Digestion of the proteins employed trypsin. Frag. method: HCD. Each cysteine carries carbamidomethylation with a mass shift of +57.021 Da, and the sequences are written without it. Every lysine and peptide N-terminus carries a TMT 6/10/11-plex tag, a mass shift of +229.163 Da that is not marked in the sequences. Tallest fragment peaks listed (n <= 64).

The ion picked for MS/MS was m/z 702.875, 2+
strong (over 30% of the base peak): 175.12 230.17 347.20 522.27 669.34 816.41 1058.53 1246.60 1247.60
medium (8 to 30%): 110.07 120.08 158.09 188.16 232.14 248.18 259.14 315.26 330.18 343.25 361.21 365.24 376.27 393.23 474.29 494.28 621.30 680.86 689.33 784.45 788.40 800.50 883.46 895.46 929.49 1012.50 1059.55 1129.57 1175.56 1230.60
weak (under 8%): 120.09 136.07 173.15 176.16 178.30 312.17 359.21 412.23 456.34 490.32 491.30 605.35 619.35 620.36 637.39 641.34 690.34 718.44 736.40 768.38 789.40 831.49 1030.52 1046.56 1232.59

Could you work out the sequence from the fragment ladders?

Precursor m/z 702.875, charge 2+, neutral mass 1403.735 Da.

y ions: C-terminus first, starting mass water plus a proton (19.018):
y1 175.12: +156.10 = R
y3 347.20: +172.08 = maybe A + T; order not shown
y 736.40: +389.20 = a stretch of undetermined residues
y 883.46: +147.06 = F
y 1012.50: +129.04 = E
Remaining mass between the last y ion and MH+: 392.24 = Y with the terminal +229.16

b series, reading in from the N-terminus, initial value a proton (1.007):
b1 393.23: +392.22 = Y with the terminal +229.16
b2 522.27: +129.04 = E
b3 669.34: +147.07 = F
b4 816.41: +147.07 = F
b5 929.49: +113.08 = L/I
b6 1058.53: +129.04 = E
b7 1129.57: +71.04 = A
MH+ - H2O - last b ion: 257.16 = maybe R + T; order not shown

From b 1129.57, y 175.12 and the neutral mass: 101.06 = T

Peptide: YEFFLEATR | calculated mass: 1403.729 Da. These steps cannot tell L from I.

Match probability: 99%
Fragment ions: imm F = 120.08, imm Y = 136.07, y1-NH3 = 158.09, y1 = 175.12, cleaved tag = 230.17, y2-NH3 = 259.14, y3-NH3 = 330.18, y3 = 347.20, a1 = 365.24, b1 = 393.23, a2 = 494.28, b2 = 522.27, a3 = 641.34, b3 = 669.34, y6 = 736.40, b4 = 816.41, y7 = 883.46, b5 = 929.49, y8 = 1012.50, b6 = 1058.53, b7 = 1129.57